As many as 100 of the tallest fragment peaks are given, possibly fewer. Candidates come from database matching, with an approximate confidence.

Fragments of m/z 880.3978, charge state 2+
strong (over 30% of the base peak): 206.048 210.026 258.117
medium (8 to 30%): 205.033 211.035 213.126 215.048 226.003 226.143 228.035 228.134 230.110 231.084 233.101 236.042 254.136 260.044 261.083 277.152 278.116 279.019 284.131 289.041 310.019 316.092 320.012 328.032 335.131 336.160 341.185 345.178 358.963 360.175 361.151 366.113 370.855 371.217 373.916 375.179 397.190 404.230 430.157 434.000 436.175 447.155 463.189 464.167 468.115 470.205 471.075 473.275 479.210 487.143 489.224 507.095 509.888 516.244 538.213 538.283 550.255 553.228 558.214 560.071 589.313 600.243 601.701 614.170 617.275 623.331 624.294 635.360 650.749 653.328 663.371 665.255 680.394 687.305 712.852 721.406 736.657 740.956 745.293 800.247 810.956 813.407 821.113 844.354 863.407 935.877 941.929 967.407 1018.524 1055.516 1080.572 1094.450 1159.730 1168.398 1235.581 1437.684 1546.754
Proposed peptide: YNGEELMEMTSSQIK, 60% or anything else, 40%
Measured neutral mass: 1758.781 Da
Explained peaks:
335.131  b3
278.116  b2
663.371  y6
261.083  b2-NH3
447.155  b4-NH3

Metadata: The sample derives from Saccharomyces cerevisiae. The peptides come from proteins digested with trypsin. The instrument used was impact II. Charge deconvolution was applied to those fragments whose charge was readable.